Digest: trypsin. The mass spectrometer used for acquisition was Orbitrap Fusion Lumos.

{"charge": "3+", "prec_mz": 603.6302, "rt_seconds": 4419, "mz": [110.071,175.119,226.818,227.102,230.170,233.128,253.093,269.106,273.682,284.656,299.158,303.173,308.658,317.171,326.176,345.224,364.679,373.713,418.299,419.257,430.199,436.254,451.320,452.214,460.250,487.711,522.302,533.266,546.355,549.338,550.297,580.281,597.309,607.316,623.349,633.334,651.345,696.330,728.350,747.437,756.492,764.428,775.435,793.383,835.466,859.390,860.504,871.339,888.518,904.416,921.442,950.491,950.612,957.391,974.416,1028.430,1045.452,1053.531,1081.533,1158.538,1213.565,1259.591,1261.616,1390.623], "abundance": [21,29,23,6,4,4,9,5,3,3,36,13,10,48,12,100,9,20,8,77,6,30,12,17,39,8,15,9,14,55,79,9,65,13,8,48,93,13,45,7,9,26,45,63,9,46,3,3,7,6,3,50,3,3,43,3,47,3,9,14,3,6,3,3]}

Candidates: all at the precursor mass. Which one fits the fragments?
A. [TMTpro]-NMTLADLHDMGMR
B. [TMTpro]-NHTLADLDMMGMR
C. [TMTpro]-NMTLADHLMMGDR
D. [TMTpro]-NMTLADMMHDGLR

D, sequence [TMTpro]-NMTLADMMHDGLR. Match counts for b and y ions: 15 for A, 3 for B, 15 for C and 22 for D.

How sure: 99%
Assignments:
345.224	y(3)+
651.345	b(3)+
550.297	b(2)+
419.257	b(1)+
597.309	y(5)+
950.491	b(6)+
633.334	b(3)-H2O+
1045.452	y(9)+
859.390	y(7)+
728.350	y(6)+
974.416	y(8)+
460.250	y(4)+
299.158	y(5)++
175.119	y(1)+
764.428	b(4)+
110.071	imm(H)
522.302	a(2)+
1158.538	y(10)+
1081.533	b(7)+
835.466	b(5)+
364.679	y(6)++
533.266	b(2)-NH3+
253.093	internal-HD
580.281	y(5)-NH3+
623.349	a(3)+
487.711	y(8)++
430.199	y(7)++
1259.591	y(11)+
269.106	internal-MH
1390.623	y(12)+
957.391	y(8)-NH3+
1028.430	y(9)-NH3+
1053.531	a(7)+